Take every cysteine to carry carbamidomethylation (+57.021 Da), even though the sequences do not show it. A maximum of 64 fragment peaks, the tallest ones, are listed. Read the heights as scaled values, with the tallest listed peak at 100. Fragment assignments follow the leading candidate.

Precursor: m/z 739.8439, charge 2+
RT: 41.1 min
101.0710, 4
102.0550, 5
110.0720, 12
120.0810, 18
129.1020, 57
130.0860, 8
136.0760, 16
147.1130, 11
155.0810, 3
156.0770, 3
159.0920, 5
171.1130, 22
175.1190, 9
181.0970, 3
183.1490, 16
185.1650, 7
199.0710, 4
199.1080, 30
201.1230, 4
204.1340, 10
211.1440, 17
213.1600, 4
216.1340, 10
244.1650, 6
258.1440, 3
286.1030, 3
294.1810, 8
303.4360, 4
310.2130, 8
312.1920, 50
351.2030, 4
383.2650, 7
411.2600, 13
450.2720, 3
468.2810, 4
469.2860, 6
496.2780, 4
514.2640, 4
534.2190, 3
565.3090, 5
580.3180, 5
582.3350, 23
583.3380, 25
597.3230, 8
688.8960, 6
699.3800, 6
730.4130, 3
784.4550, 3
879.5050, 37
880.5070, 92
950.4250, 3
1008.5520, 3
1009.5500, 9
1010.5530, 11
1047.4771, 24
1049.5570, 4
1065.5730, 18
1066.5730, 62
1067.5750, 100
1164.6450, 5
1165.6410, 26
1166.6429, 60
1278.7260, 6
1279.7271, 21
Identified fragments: {"102.06": "a1", "120.08": "imm F", "129.10": "y1-H2O", "130.09": "y1-NH3", "136.08": "imm Y", "147.11": "y1", "199.07": "b2-H2O", "204.13": "y2", "286.10": "b3-H2O", "351.20": "y3", "514.26": "y4", "950.43": "y8", "1047.48": "y9"}
Best hit: [Acetyl]-SSSKPSFSDYFGK, fairly high
Formula: C67H95N15O23; Theoretical neutral mass: 1477.6725 Da; Bonds covered: 6 of 12; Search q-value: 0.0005; Measured neutral mass: 1477.673 Da; Residues the ladder does not order: S1-K4, S6-D9

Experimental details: Enzyme used for proteolysis: trypsin. Mass spectrometer: Q Exactive HF-X.